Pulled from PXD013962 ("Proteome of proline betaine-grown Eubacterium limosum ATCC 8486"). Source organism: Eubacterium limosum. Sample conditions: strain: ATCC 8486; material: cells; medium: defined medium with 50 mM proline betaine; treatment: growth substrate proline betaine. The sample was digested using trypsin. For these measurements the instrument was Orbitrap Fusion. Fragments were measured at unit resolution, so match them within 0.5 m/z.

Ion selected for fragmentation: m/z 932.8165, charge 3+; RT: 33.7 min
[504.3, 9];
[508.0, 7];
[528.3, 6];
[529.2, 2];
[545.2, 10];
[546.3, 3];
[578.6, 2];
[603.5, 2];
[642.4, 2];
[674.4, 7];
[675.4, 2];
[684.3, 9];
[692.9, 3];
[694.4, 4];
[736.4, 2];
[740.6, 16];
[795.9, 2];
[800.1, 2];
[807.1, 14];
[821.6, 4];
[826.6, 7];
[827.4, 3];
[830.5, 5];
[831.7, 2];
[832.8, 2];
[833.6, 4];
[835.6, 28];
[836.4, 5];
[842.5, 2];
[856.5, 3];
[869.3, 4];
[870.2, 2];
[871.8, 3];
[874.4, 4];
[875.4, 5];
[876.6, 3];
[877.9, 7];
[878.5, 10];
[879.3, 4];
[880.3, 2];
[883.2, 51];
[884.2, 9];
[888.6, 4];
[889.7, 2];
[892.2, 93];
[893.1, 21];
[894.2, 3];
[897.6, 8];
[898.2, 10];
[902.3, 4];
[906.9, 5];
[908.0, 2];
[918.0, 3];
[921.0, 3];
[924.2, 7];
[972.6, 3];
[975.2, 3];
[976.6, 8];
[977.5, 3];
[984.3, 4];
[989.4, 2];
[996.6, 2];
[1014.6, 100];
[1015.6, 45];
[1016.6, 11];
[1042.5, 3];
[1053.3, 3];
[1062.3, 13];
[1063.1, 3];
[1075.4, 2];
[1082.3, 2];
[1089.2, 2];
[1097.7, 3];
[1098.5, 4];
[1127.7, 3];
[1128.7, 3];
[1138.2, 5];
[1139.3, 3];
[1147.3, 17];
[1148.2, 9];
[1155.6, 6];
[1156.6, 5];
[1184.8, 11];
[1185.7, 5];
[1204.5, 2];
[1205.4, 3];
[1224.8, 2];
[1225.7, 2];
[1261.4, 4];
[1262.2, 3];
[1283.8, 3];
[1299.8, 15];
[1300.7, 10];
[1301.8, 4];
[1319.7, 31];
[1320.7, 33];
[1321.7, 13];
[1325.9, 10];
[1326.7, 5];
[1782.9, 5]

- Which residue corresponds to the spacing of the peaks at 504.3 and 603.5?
  The gap equals 99.2 and corresponds to valine (V), which has a residue mass of 99.1.

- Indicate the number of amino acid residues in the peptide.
  It contains 29 residues.

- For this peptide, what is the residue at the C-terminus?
  Lysine, written K.

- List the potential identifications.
  VSVFGESHGAAIGATIDGLPSGVAVDLEK
Match confidence: confident

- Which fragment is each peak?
  m/z 504.3: y4
m/z 603.5: y5
m/z 642.4: b14++
m/z 674.4: y6
m/z 675.4: y6 isotope
m/z 684.3: b15-H2O++ or b15-NH3++
m/z 692.9: b15++
m/z 740.6: b16-H2O++
m/z 807.1: b17++
m/z 821.6: y17++
m/z 830.5: y8
m/z 835.6: b18++
m/z 883.2: b19-H2O++
m/z 892.2: b19++
m/z 984.3: b21++
m/z 996.6: y10-H2O
m/z 1014.6: y10
m/z 1015.6: y10 isotope
m/z 1042.5: b11
m/z 1062.3: b23++
m/z 1097.7: b24++
m/z 1147.3: b25++
m/z 1155.6: b12
m/z 1156.6: b12 isotope
m/z 1184.8: y12
m/z 1185.7: y12 isotope
m/z 1261.4: b27++
m/z 1283.8: b14
m/z 1299.8: y13
m/z 1300.7: y13 isotope
m/z 1325.9: b28++
m/z 1782.9: b19

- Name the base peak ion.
  At m/z 1014.6: y10, corresponding to the last 10 residues (PSGVAVDLEK), charge 1+.

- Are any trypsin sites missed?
  No site was missed.

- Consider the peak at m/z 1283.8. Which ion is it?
  At m/z 1283.8 the ion is b14, which denotes the first 14 residues (VSVFGESHGAAIGA), charge 1+.

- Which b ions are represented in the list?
  b11, b12, b14, b15, b17, b18, b19, b21, b23, b24, b25, b27 and b28.